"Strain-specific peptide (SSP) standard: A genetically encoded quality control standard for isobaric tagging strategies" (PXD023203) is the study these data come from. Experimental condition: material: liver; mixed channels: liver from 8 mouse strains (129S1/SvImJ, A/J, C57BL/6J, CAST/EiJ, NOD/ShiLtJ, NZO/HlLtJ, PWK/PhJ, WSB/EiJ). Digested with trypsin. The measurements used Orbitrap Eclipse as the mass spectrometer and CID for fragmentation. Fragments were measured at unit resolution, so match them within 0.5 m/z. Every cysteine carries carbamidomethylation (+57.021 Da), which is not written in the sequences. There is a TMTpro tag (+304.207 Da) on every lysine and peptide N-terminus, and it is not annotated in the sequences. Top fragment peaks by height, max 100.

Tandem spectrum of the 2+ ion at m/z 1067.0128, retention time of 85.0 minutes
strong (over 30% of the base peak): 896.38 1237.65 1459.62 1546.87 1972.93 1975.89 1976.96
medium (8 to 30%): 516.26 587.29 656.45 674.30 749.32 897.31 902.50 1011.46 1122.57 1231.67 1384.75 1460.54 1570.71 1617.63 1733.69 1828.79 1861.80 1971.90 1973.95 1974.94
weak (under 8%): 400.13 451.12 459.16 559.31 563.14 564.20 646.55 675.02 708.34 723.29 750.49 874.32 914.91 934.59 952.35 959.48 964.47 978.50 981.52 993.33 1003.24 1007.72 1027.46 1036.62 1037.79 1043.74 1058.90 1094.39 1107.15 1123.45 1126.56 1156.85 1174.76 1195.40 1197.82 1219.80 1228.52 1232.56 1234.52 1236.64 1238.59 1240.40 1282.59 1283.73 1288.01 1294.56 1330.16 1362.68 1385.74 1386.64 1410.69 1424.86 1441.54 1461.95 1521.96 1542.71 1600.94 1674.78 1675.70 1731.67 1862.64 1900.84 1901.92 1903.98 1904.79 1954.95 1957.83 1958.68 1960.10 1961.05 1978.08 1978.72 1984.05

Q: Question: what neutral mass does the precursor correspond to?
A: 2132.011 Da = 2 × (m/z − 1.00728).

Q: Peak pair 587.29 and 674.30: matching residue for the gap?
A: The gap amounts to 87.01; the matching residue is serine (S) at residue mass 87.03.

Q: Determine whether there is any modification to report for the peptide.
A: No, none.

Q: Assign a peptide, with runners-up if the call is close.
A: PGGASPMGYDFWYQPR
Estimated confidence: very strong, 99%
Other candidates: -

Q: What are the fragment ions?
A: 400.13: y(3) | 563.14: y(4) | 749.32: y(5) | 896.38: y(6) | 1011.46: y(7) | 1231.67: y(9) | 1362.68: y(10) | 1459.62: y(11) | 1546.87: y(12) | 1617.63: y(13) | 1674.78: y(14) | 1731.67: y(15) | 459.16: b(2) | 516.26: b(3) | 587.29: b(4) | 674.30: b(5) | 902.50: b(7) | 959.48: b(8) | 1122.57: b(9) | 1237.65: b(10) | 1384.75: b(11) | 1570.71: b(12) | 1733.69: b(13) | 1861.80: b(14) | 993.33: y(7)-18 | 1441.54: y(11)-18 | 656.45: b(5)-18 | 559.31: a(4) | 1542.71: a(12) | 750.49: y(5) iso1 | 897.31: y(6) iso1 | 1123.45: b(9) iso1 | 1232.56: y(9) iso1 | 1238.59: b(10) iso1 | 1385.74: b(11) iso1 | 1460.54: y(11) iso1 | 1675.70: y(14) iso1 | 1862.64: b(14) iso1